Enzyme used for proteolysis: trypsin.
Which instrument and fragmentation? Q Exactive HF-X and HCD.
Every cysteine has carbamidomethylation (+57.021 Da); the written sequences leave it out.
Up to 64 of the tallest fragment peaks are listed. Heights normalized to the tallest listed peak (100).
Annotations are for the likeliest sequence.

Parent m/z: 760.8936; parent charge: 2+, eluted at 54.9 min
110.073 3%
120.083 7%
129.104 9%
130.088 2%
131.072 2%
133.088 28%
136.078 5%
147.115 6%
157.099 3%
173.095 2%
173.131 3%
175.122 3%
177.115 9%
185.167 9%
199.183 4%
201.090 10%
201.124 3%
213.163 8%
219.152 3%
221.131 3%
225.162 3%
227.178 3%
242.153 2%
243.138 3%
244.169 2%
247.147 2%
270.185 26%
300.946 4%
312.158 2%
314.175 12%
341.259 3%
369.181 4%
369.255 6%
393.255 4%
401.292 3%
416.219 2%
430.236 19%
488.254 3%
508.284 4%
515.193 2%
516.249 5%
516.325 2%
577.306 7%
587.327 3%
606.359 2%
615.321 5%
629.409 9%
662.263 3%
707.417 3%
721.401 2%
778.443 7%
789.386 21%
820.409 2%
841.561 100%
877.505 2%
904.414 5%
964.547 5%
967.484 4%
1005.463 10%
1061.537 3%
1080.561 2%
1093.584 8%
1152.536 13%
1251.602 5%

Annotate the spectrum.
147.115	y1 +K
430.236	y4 +PGE
577.306	y5 +F
789.386	y7 +PD
904.414	y8 +D
1005.463	y9 +T
1152.536	y10 +F
1251.602	y11 +V
157.099	b2 +GV
270.185	b3 +I
369.255	b4 +V
516.325	b5 +F
130.088	y1-NH3
129.104	a2
341.259	a4
120.083	immonium F

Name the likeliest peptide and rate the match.
GVIVFTDPDFPGEK (99%)
Likely interfering peptide: AELIESVATSTGLTK (2+), giving b2 201.090, b3 314.175, y8 778.443, y9 877.505, y10 964.547, y11 1093.584